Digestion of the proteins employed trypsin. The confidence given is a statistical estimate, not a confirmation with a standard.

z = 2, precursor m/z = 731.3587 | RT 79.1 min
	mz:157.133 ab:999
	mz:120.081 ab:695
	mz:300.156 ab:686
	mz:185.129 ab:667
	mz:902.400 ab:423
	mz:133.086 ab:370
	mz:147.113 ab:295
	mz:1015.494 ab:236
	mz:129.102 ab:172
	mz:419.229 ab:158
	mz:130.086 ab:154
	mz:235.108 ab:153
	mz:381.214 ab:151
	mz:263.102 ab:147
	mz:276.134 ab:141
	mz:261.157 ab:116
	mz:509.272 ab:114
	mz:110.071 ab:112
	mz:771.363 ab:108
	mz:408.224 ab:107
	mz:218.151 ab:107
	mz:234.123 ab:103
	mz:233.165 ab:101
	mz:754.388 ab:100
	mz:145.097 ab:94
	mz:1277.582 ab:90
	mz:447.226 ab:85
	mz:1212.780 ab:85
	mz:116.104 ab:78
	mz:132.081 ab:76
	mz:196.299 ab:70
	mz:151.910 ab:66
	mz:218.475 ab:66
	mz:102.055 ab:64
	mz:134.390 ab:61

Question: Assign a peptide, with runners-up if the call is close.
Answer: ALDFIMDFQYAK
Conf.: near certain

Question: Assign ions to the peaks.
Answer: {"120.081": "Imm-F", "129.102": "y1-H2O", "130.086": "y1-NH3", "147.113": "y1", "157.133": "a2", "185.129": "b2", "218.151": "y2", "235.108": "int. YA", "263.102": "int. DF", "276.134": "int. FQ", "300.156": "b3", "381.214": "y3", "419.229": "a4", "447.226": "b4", "509.272": "y4", "771.363": "y6", "1015.494": "y8", "1277.582": "y10"}

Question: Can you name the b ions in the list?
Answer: b2, b3 and b4.

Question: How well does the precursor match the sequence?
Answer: From the calculated m/z, 731.3578, an error of +1.3 ppm follows.

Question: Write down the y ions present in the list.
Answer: y1, y2, y3, y4, y6, y8 and y10.

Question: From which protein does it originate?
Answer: Metalloendopeptidase like protein (NCTC13338_01021, A0A377IRH3, Helicobacter pylori), residues 590 to 601; number of other genes with the same peptide: 18.